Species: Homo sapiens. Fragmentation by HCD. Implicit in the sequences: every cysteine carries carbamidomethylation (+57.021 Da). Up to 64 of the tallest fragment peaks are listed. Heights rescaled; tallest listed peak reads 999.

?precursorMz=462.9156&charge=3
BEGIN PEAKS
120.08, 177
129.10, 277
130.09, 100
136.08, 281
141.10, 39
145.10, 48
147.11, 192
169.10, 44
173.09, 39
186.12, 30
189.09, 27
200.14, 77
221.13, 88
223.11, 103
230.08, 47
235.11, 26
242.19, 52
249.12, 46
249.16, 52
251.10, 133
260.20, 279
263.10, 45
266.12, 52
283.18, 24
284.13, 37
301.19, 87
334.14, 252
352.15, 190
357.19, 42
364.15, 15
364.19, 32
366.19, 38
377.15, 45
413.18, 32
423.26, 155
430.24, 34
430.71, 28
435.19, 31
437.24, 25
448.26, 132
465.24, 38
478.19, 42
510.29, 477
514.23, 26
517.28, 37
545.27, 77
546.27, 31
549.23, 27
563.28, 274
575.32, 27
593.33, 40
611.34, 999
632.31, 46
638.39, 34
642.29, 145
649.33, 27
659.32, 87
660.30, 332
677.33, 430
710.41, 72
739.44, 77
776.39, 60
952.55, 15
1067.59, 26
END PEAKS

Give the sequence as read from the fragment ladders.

Precursor neutral mass is 1385.725 Da (m/z 462.9156, charge state 3+).

We read the y series from the C-terminus, starting from water plus a proton (19.018):
y1 147.11: +128.09 = K
y2 260.20: +113.09 = L/I
y3 423.26: +163.06 = Y
y4 510.29: +87.03 = S
y5 611.34: +101.05 = T
y6 710.41: +99.07 = V
Remainder from the last y ion to MH+: 676.32 = an open gap

b ladder (N-terminus first), start = proton (1.007):
b2 200.14: +199.13 = maybe A + K; order not shown
b3 301.19: +101.05 = T
b4 448.26: +147.07 = F
b5 563.28: +115.02 = D
b6 677.33: +114.05 = N
b7 776.39: +99.06 = V

These steps get as far as [199.13 Da]TFDNVTSYLK, leaving the gaps open. L stands for leucine or isoleucine, which have the same mass.

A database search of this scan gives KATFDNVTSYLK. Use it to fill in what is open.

- KA: calculated 199.132, observed 199.13
The peptide's calculated mass is 1385.719 Da.

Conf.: 99%
Interpreted peaks: immonium F (120.08), y1-H2O (129.10), y1-NH3 (130.09), immonium Y (136.08), AT-CO internal (145.10), y1 (147.11), AT internal (173.09), TS internal (189.09), b2 (200.14), TF-CO internal (221.13), SY-CO internal (223.11), DN internal (230.08), FD-CO internal (235.11), y2-H2O (242.19), TF internal (249.12), SY internal (251.10), y2 (260.20), FD internal (263.10), b3-H2O (283.18), b3 (301.19), TSY-H2O internal (334.14), TSY internal (352.15), TFD internal (364.15), SYL internal (364.19), FDN internal (377.15), y3 (423.26), b4-H2O (430.24), b8-NH3^2 (430.71), ATFD internal (435.19), b4 (448.26), TSYL internal (465.24), TFDN internal (478.19), y4 (510.29), b5-H2O (545.27), b5 (563.28), y5-H2O (593.33), y5 (611.34), a6 (649.33), b6-H2O (659.32), b6-NH3 (660.30), b6 (677.33), y6 (710.41), b7 (776.39)